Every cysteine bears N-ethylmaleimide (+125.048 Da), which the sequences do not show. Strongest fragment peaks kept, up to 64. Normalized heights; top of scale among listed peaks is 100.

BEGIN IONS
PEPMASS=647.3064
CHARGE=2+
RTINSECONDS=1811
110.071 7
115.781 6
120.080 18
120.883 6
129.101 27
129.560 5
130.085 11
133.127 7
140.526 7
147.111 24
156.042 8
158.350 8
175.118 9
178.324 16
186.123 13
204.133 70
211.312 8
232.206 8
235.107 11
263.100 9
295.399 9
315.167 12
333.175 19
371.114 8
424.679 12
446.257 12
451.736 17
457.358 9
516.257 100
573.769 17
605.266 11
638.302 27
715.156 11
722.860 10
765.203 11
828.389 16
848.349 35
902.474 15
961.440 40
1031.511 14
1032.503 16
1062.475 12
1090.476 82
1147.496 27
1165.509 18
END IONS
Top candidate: FDEGRNELEGK
Match confidence: 0.99
Chemical formula: C54H84N16O21
Monoisotopic mass: 1292.5997 Da
Cleavages seen: 8 of 10
Precursor neutral mass: 1292.598 Da
Order not fixed by the main ion series: G4-R5, N6-E7
Fragment assignments: 120.080 (imm(F)); 129.101 (y1-H2O); 130.085 (y1-NH3); 147.111 (y1); 186.123 (y2-H2O); 204.133 (y2); 235.107 (a2); 263.100 (b2); 315.167 (y3-H2O); 333.175 (y3); 424.679 (b7(2+)); 446.257 (y4); 451.736 (y8(2+)); 516.257 (y9(2+)); 573.769 (y10(2+)); 605.266 (b5); 638.302 (precursor-H2O(2+)); 848.349 (b7); 902.474 (y8); 961.440 (b8); 1031.511 (y9); 1062.475 (a9); 1090.476 (b9); 1147.496 (b10)

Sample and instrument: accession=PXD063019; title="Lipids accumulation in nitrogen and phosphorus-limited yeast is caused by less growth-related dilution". Organisms in this study: Yarrowia lipolytica and Rhodotorula toruloides. Conditions of this sample: strain: IFO0880; material: cells; method: label-free data-dependent acquisition, Orbitrap Fusion Lumos. Peptides were generated by digestion with trypsin. MS2 fragmentation method: HCD.